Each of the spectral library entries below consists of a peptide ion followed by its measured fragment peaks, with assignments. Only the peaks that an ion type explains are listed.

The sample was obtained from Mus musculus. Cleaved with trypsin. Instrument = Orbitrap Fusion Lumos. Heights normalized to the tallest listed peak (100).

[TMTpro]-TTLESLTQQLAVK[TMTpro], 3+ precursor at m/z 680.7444
  173.1281(4) [internal SL-CO]
  183.1124(3) [internal SL-H2O]
  197.1281(8) [internal TL-H2O]
  201.1231(4) [internal SL]
  212.1025(5) [internal TQ-H2O]
  214.1544(4) [internal QL-CO]
  215.1388(3) [internal TL]
  230.1131(12) [internal TQ]
  242.1495(5) [internal QL]
  257.1240(6) [internal QQ]
  305.2140(22) [whole tag]
  313.1869(3) [internal QLA]
  358.1719(6) [internal TQQ]
  406.2615(6) [b1+]
  451.3195(100) [y1+]
  489.2969(5) [b2-H2O+]
  507.3090(14) [b2+]
  550.3878(49) [y2+]
  602.3825(3) [b3-H2O+]
  620.3929(20) [b3+]
  621.4247(44) [y3+]
  721.4415(3) [a4+]
  734.5083(18) [y4+]
  749.4352(42) [b4+]
  808.4706(3) [a5+]
  818.4572(41) [b5-H2O+]
  836.4670(48) [b5+]
  845.5378(3) [y5-NH3+]
  862.5663(4) [y5+]
  921.5568(5) [a6+]
  931.5397(21) [b6-H2O+]
  949.5505(22) [b6+]
  1032.5880(18) [b7-H2O+]
  1050.5988(29) [b7+]
  1178.6555(4) [b8+]
How sure: very strong, 99%